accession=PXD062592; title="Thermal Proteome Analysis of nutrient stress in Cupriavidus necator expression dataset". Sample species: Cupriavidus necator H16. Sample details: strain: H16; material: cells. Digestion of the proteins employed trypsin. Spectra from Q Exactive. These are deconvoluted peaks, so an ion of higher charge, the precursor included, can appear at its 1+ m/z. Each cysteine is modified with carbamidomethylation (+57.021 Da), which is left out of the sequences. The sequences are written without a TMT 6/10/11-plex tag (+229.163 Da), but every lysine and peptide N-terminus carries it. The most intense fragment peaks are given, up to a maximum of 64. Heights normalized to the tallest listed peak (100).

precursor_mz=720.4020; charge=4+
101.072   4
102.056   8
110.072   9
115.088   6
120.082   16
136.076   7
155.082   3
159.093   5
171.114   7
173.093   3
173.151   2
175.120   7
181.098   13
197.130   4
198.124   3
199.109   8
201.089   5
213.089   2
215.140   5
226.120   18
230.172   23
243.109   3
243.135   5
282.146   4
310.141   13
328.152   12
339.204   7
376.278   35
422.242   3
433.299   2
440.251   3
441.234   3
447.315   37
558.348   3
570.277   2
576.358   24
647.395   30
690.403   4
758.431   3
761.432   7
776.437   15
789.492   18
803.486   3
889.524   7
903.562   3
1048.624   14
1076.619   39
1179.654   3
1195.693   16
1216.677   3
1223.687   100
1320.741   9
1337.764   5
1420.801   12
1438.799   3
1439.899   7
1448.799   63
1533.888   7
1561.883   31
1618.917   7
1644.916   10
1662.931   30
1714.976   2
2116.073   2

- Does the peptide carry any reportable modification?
  No, none to report.

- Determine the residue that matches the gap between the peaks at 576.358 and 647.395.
  The residue mass of alanine (A) is 71.037, which matches the gap of 71.037.

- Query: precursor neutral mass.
  Result 2877.579 Da; calc: (m/z − 1.00728) × 4.

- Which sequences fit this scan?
    KSDTWFPQLTPTELEAEAK: 0.99

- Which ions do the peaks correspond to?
  1223.69 -> b6 | 1448.80 -> b8 | 1076.62 -> b5 | 447.32 -> y2 | 376.28 -> y1 | 1561.88 -> b9 | 1662.93 -> b10 | 647.40 -> y4 | 576.36 -> y3 | 230.17 -> intact tag | 789.49 -> b3 | 226.12 -> int PQ | 1195.69 -> a6 | 120.08 -> immonium F | 776.44 -> y5 | 1048.62 -> a5 | 310.14 -> int PTE-H2O | 181.10 -> int TP-H2O | 1420.80 -> a8 | 328.15 -> int PTE | 1644.92 -> b10-H2O | 1320.74 -> b7 | 199.11 -> int TP | 102.06 -> immonium E | 171.11 -> int TP-CO | 889.52 -> y6 | 1533.89 -> a9 | 339.20 -> int PQL | 215.14 -> int LT | 159.09 -> immonium W | 201.09 -> int EA | 243.14 -> int EL | 101.07 -> immonium Q | 197.13 -> int LT-H2O | 1216.68 -> y9 | 758.43 -> y5-H2O | 173.09 -> int EA-CO | 198.12 -> int PQ-CO | 558.35 -> y3-H2O | 440.25 -> int PQLT | 441.23 -> int PTEL | 570.28 -> int PTELE

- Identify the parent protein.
  Lipoprotein (E6A55_11710, A0AAE6DGJ9), residues 102 to 120; it is shared, with other genes numbering 1.

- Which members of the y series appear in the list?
  y1, y2, y3, y4, y5, y6 and y9.

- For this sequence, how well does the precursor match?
  Theory gives m/z 720.4006; the error is then +2.0 ppm.

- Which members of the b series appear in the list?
  b3, b5, b6, b7, b8, b9 and b10.